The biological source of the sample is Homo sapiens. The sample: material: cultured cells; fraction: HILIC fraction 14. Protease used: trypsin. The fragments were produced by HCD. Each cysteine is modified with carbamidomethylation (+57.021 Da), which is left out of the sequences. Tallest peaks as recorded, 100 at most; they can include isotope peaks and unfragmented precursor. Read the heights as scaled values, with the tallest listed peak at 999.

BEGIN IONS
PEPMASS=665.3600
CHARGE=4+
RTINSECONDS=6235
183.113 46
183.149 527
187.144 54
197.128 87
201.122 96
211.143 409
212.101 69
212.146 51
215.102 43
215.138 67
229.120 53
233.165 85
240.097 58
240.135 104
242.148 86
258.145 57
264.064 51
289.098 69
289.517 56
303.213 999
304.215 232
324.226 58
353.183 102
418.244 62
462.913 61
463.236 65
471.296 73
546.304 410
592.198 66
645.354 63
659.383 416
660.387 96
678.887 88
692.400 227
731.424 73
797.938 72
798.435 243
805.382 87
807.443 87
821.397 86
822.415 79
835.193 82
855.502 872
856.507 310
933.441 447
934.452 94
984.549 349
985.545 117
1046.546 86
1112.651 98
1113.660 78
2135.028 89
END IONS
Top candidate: LPLFSSCQIQQLMKEPVLQDKR (prob. 99%)
Modified residues: only the fixed ones | Formula: C117H196N32O34S2 | Calculated mass: 2657.4033 Da | Mass error: +2.8 ppm | Cleavages seen: 15 of 21 | Measured neutral mass: 2657.411 Da | Order not shown by the fragments: L1-P2, L12-M13, P16-V17, K21-R22
What each peak is:
ion	m/z
y2 +KR	303.213
y3 +D	418.244
y4 +Q	546.304
y5 +L	659.383
y7 +PV	855.502
y8 +E	984.549
y9 +K	1112.651
y11 2+ +LM	678.887
b2 +LP	211.143
b3 +L	324.226
b4 +F	471.296
b6 +SS	645.354
b7 +C	805.382
b8 +Q	933.441
b9 +I	1046.546
y13-H2O 2+	797.938
y13-NH3 2+	798.435
a2	183.149
int. PV	197.128
int. KE-H2O	240.135
int. QI	242.148
int. KE	258.145
int. CQ	289.098
b2 M+1	212.146
y2 M+1	304.215
y5 M+1	660.387
y7 M+1	856.507
b8 M+1	934.452
y8 M+1	985.545
y9 M+1	1113.660